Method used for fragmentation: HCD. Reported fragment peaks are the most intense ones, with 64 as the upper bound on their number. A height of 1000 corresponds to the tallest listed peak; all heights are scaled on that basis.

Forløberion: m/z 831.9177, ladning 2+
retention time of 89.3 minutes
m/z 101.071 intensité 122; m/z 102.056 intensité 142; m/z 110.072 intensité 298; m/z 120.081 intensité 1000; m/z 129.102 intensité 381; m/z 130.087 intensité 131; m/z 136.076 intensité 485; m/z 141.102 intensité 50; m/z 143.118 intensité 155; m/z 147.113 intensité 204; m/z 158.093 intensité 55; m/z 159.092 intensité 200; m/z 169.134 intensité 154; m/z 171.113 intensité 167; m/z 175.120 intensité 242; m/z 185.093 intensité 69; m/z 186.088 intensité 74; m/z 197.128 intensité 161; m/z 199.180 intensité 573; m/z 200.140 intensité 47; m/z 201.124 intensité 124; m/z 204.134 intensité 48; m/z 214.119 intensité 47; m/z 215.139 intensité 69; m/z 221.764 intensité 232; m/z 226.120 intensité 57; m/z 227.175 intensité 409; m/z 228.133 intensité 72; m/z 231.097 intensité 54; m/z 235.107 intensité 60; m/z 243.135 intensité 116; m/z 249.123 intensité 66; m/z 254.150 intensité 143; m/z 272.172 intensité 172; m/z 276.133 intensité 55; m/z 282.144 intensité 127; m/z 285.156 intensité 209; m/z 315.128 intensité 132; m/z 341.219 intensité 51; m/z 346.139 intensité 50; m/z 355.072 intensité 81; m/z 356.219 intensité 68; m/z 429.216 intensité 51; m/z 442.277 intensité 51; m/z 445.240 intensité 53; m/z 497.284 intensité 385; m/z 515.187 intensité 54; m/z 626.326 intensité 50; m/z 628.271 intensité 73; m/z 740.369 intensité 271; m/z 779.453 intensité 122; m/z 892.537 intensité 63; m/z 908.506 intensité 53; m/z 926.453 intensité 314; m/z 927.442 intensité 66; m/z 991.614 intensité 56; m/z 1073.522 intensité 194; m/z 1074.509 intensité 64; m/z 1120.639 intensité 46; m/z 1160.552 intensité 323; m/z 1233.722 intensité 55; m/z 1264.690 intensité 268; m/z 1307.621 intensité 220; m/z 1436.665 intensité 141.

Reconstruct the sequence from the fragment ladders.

The precursor ion at m/z 831.9177 carries charge 2+, so its neutral mass is 1661.821 Da.

The y series goes from the C-terminus, and its starting value is water plus a proton (19.018):
y1 175.120: +156.102 = R
y2 272.172: +97.052 = P
y4 497.284: +225.112 = perhaps P + Q (order unknown)
y5 626.326: +129.042 = E
y6 740.369: +114.043 = N
y7 926.453: +186.084 = W
y8 1073.522: +147.069 = F
y9 1160.552: +87.030 = S
y10 1307.621: +147.069 = F
y11 1436.665: +129.044 = E
MH+ - last y ion: 226.16 = maybe L/I + L/I

b-ion ladder, read starting at the N-terminus, from a single proton (1.007):
b2 227.175: +226.168 = maybe L/I + L/I
b3 356.219: +129.044 = E

Partial sequence: [226.168 Da]EFSFWNE[225.112 Da]PR.

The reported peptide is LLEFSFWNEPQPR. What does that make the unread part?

The gap of 226.168 is LL, calculated 226.168.
The gap of 225.112 is PQ, calculated 225.111.
Peptide mass: 1661.820 Da (calculated).

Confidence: 99%
Ions assigned: 120.081 -> imm F; 199.180 -> a2; 227.175 -> b2; 497.284 -> y4; 1160.552 -> y9; 926.453 -> y7; 740.369 -> y6; 175.120 -> y1; 1307.621 -> y10; 159.092 -> imm W; 1073.522 -> y8; 272.172 -> y2; 102.056 -> imm E; 1436.665 -> y11; 101.071 -> imm Q; 243.135 -> int LE; 215.139 -> int LE-CO; 356.219 -> b3; 235.107 -> int FS; 226.120 -> int PQ; 158.093 -> y1-NH3; 626.326 -> y5